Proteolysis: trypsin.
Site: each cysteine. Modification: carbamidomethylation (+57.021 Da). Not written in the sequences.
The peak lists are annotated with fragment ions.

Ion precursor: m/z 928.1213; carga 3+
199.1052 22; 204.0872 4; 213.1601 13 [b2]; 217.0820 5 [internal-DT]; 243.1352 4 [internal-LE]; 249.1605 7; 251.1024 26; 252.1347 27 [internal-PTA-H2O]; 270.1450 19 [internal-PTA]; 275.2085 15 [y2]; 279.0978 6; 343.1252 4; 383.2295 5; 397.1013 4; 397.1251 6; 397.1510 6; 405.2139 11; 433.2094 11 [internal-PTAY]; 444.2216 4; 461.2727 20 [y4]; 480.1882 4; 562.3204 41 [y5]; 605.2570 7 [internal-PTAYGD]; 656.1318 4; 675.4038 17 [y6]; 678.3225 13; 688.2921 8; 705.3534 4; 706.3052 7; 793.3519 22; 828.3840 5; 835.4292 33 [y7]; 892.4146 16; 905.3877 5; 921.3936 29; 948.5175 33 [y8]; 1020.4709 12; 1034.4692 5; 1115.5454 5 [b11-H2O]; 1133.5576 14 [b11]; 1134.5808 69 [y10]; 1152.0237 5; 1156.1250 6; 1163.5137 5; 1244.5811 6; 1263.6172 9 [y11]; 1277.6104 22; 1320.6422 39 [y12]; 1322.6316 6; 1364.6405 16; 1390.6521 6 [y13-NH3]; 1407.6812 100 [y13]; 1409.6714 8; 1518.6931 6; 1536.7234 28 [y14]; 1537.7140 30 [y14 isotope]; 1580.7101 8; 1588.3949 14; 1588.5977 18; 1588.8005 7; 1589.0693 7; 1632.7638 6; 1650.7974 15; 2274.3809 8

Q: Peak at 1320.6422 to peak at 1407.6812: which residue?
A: That is a gap of 87.0390, so it matches serine (S) (residue mass 87.0320).

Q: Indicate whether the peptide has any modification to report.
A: No, none to report.

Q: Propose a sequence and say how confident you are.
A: LVPTAYGDTSQLESGEGELCITGEKK - confident

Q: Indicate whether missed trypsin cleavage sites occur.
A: Missed after K25; count 1.

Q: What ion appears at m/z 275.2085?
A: The ion y2 accounts for m/z 275.2085: the last 2 residues (KK), charge 1+.

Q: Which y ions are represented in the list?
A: y2, y4, y5, y6, y7, y8, y10, y11, y12, y13 and y14.

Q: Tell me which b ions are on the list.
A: b2 and b11.